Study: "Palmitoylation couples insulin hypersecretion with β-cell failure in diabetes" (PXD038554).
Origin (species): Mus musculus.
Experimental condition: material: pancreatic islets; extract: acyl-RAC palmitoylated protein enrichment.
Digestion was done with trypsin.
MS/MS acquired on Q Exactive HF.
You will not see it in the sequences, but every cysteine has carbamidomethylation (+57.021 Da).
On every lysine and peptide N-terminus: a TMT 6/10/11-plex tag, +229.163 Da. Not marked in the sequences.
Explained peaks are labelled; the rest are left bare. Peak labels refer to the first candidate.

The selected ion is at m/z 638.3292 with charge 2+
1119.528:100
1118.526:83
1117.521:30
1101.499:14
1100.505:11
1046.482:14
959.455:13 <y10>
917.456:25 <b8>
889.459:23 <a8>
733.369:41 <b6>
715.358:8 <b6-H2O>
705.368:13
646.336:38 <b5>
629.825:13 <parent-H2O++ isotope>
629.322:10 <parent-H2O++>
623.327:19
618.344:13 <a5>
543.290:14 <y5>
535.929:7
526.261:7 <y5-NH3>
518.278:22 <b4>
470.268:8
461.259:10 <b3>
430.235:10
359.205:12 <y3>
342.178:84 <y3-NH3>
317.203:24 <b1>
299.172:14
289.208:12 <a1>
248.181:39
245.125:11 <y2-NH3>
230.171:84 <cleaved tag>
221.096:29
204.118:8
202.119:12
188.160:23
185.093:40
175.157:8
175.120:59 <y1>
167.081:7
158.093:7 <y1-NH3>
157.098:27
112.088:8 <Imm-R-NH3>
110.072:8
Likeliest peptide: SGSGQSPSPSR
P(correct): 99%
PTMs: only the fixed ones
Molecular formula: C48[13C]4H87N16[15N]O20
Calculated mass: 1274.6418 Da
Explained intensity: 51%
Backbone bonds with an ion: 7 of 10
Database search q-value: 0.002
Stretches of unproven order: G2-S3, P7-S8, P9-S10